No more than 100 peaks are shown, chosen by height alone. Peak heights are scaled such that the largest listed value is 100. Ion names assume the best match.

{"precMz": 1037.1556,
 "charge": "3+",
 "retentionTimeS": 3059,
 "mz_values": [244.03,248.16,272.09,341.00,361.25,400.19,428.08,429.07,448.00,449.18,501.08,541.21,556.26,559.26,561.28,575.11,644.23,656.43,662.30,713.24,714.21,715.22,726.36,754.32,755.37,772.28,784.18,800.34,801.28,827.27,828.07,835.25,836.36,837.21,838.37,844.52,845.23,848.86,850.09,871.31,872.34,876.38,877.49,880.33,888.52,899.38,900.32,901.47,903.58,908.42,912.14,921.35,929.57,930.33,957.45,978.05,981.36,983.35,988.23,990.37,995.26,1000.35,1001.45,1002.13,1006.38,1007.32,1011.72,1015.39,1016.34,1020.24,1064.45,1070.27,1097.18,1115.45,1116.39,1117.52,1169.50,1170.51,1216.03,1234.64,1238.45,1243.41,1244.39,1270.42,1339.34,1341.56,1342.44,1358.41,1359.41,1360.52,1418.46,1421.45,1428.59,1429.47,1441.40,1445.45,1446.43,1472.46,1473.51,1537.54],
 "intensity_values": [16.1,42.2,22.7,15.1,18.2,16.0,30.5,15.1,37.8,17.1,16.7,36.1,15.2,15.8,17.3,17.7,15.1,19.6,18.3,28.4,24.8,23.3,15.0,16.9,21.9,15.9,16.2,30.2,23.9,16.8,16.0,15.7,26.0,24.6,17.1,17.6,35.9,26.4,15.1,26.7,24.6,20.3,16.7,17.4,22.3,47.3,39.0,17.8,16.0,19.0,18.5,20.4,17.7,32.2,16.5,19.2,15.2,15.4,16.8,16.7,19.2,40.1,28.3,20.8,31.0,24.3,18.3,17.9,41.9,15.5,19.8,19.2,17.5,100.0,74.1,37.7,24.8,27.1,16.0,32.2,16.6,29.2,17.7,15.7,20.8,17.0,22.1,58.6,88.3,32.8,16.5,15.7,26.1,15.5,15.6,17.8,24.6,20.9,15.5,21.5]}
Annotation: 244.03 a2, 248.16 y2, 272.09 b2, 361.25 y3, 428.08 b4, 448.00 y4, 541.21 b5, 561.28 y5, 662.30 y6, 713.24 b6, 772.28 a7, 800.34 b7, 836.36 y8, 845.23 b15^2+, 871.31 a8, 876.38 y16^2+, 888.52 b16^2+, 899.38 b8, 983.35 y9 or b9-17, 1000.35 b9, 1001.45 b9 isotope, 1115.45 b10, 1116.39 b10 isotope, 1243.41 b11, 1244.39 b11 isotope, 1341.56 y24^2+ or b12-17, 1358.41 b12, 1421.45 y13, 1445.45 b13
Interpretation: RDGVLD(cam)SVTDQDSKDSTYSM(ox)SSTLSLTK
Match probability: 70%
Next best: another sequence or form 30%
Observed mass: 3108.445 Da

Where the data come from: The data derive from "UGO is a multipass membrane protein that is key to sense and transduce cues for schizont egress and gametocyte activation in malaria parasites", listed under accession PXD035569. Sample origin: Plasmodium berghei ANKA. The sample: strain: ANKA; material: purified gametocytes; extract: co-immunoprecipitation, on-bead trypsin digest. The peptides come from proteins digested with trypsin. Note that the instrument was Orbitrap Fusion Lumos. Fragment tolerance: 0.5 m/z.